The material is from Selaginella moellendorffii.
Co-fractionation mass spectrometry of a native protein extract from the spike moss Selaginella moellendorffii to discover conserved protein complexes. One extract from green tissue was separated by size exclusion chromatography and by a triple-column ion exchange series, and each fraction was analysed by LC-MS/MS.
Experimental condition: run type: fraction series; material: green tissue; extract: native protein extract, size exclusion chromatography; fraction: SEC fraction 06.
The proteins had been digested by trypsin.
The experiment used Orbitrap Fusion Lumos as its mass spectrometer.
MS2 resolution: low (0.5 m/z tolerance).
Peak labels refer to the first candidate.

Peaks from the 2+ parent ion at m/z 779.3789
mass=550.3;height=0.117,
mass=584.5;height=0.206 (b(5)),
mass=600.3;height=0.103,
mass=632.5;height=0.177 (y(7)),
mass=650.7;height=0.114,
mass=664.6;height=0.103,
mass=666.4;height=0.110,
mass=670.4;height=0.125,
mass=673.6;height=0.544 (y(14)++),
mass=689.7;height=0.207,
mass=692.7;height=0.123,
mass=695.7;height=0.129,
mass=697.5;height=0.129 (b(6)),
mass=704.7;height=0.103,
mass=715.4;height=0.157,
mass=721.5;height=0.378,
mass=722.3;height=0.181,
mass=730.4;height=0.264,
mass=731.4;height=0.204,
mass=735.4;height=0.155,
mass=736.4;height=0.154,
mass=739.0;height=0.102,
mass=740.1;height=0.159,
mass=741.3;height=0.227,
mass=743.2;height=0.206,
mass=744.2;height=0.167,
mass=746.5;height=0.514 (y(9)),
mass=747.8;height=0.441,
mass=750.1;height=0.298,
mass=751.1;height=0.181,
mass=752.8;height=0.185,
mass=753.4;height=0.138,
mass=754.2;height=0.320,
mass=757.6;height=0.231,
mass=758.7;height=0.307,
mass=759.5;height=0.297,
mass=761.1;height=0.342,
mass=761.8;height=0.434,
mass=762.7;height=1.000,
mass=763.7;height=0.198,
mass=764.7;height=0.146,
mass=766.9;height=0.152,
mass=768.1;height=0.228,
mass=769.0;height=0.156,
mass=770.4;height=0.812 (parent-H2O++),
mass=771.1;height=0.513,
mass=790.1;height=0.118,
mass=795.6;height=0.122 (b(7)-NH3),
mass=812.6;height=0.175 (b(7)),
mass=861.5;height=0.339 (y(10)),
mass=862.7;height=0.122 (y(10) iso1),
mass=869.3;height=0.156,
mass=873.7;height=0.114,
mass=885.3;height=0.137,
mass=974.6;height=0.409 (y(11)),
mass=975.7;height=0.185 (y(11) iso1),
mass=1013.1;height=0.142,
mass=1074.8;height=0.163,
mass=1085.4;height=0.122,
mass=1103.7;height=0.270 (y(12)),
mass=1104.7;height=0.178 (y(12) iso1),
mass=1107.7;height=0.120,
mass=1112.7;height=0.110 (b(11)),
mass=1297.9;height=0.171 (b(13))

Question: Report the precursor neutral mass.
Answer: In daltons, 1556.743, from (m/z − 1.00728) × 2.

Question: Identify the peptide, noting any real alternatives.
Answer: {"VLNQELDGGGENAGGK": "almost certain"}

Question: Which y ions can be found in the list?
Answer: y7, y9, y10, y11, y12 and y14.

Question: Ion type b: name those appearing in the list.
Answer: b5, b6, b7, b11 and b13.

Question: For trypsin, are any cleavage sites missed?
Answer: No.

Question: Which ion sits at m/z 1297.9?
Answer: What appears at m/z 1297.9 is b(13), namely the first 13 residues (VLNQELDGGGENA), charge 1+.